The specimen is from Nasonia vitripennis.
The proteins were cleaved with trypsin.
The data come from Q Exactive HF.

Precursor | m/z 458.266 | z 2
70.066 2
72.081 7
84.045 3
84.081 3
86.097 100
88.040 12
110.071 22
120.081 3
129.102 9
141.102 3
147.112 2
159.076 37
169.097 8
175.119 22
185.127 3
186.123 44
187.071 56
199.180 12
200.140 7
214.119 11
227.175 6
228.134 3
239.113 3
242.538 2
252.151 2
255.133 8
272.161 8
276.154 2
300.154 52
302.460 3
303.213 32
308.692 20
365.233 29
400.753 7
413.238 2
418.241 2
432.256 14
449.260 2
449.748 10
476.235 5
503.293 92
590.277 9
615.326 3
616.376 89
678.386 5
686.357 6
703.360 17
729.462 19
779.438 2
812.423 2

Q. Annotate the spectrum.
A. 175.119 y1+, 303.213 y2+, 432.256 y3+, 503.293 y4+, 252.151 y4++, 616.376 y5+, 308.692 y5++, 729.462 y6+, 365.233 y6++, 400.753 y7++, 187.071 b2+, 300.154 b3+, 413.238 b4+, 88.040 a1+, 159.076 a2+, 272.161 a3+, 449.260 precursor-H2O++, 449.748 precursor-NH3++, 185.127 int AL, 199.180 int LL-CO, 227.175 int LL, 84.045 immonium E-H2O, 84.081 immonium K-NH3, 86.097 immonium L/I

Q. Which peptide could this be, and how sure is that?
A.
1. DALLAEKR: confident

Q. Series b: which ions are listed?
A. b2, b3 and b4.